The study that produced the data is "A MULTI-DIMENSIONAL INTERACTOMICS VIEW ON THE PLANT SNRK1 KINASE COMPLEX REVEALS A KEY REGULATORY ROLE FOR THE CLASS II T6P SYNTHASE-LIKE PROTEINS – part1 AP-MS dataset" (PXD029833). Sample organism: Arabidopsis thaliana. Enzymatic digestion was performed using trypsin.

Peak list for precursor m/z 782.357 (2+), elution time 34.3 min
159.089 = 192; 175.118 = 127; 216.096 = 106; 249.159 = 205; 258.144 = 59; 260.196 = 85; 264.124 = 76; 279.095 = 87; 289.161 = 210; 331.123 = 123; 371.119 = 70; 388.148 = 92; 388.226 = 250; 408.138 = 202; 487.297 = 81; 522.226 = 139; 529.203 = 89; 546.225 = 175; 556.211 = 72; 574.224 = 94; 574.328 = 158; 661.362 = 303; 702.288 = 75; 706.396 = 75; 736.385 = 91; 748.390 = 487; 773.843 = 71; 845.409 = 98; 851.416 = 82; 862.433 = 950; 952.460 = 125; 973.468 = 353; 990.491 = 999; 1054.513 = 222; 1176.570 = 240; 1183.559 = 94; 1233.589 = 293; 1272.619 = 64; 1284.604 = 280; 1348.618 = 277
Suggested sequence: TNDGWQNSSSVVNR
Confidence: 99%
Molecular formula: C63H98N22O25
Theoretical neutral mass: 1562.7073 Da
Share of listed intensity explained: 75%
Precursor neutral mass: 1562.699 Da
Order taken from the database: T1-N2
Assignments: imm. W at 159.089; y1 at 175.118; b2 at 216.096; y2 at 289.161; b3 at 331.123; b4-17 at 371.119; b4 at 388.148; y3 at 388.226; y4 at 487.297; a5 at 546.225; b5-18 at 556.211; b5 at 574.224; y5 at 574.328; y6 at 661.362; b6 at 702.288; y7 at 748.390; parent-17^2+ at 773.843; y8-17 at 845.409; y8 at 862.433; y9-17 at 973.468; y9 at 990.491; y10 at 1176.570; y11 at 1233.589; y12 at 1348.618